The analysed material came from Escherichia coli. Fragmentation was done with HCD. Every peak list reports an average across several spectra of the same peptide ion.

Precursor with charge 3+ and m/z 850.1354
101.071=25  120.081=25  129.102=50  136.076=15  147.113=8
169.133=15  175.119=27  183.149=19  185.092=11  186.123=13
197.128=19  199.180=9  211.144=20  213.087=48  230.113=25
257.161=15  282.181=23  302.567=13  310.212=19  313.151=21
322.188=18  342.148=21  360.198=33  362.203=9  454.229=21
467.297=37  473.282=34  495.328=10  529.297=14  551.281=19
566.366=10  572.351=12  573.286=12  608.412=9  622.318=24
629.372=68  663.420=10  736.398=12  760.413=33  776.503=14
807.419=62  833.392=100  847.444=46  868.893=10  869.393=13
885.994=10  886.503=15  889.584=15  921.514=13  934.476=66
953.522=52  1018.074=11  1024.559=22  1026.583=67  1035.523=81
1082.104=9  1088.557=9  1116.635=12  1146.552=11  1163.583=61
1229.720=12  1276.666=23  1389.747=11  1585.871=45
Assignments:
y1 +R	175.119
y4 +GGA	360.198
y5 +I	473.282
y6 +V	572.351
y7 +G	629.372
y8 +M	760.413
y9 +S	847.444
y10 +S	934.476
y11 +T	1035.523
y12 +Q	1163.583
y13 +I	1276.666
y14 +L	1389.747
y16 +PV	1585.871
y18++ +GK	885.994
y19++ +A	921.514
y21++ +PL	1026.583
y12-NH3	1146.552
y12-H2O++	573.286
y15-NH3++	736.398
y21-NH3++	1018.074
y22-NH3++	1082.104
a1	129.102
int PV-CO	169.133
int PL-CO	183.149
int PD-CO	185.092
int GK	186.123
int PV	197.128
int PL	211.144
int PD	213.087
int QT	230.113
int AGK	257.161
int PLA	282.181
int PVL	310.212
int DQPL	454.229
int PLAGK	467.297
int PDQPL	551.281
int PDQPLA	622.318
Imm-Q	101.071
y18++ 13C	886.503
Interpretation: [Carbamyl]-LPDQPLAGKPVLIQTSSMGVIGGAR
Reliability: 75%
Other candidates: LPDQPLAGK[Carbamyl]PVLIQTSSMGVIGGAR (25%)
Taxon: Escherichia coli